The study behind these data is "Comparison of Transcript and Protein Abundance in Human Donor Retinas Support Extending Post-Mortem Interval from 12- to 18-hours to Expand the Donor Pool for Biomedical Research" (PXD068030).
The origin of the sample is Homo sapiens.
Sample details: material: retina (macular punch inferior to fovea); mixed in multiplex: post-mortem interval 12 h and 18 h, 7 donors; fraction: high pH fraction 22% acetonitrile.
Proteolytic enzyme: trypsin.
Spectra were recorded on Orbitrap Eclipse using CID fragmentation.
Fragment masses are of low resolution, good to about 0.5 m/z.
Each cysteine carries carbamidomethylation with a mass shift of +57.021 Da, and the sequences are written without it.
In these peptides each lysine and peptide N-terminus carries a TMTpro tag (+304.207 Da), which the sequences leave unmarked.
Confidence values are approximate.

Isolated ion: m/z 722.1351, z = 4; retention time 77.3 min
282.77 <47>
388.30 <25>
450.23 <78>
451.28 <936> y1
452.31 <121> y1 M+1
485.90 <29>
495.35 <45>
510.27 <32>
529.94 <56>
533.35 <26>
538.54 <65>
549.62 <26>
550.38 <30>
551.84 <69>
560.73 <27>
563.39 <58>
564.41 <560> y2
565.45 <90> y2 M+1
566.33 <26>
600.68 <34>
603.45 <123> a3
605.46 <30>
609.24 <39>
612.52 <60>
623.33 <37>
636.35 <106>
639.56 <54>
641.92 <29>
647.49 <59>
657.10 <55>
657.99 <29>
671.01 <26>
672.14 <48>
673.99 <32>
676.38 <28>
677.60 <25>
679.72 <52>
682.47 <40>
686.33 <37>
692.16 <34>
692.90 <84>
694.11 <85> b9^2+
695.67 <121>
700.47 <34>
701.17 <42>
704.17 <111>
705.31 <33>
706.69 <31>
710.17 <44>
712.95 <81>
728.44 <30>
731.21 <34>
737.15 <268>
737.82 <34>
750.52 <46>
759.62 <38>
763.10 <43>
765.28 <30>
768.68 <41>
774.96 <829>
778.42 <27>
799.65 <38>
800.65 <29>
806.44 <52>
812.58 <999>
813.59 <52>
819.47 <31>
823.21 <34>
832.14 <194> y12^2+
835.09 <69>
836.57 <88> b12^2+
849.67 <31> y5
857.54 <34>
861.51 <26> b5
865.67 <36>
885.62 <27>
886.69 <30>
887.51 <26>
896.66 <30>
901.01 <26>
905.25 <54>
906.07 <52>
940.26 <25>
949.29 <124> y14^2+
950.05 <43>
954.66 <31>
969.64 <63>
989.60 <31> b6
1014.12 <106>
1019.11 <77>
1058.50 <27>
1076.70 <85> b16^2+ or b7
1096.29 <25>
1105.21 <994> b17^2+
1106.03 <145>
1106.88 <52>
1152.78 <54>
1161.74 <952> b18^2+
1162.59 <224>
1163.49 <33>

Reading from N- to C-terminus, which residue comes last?
The residue is lysine (K).

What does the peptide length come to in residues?
20 amino acid residues.

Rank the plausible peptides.
IVNDDQSFYADVHVEDGLIK
Reliability: near certain, 99%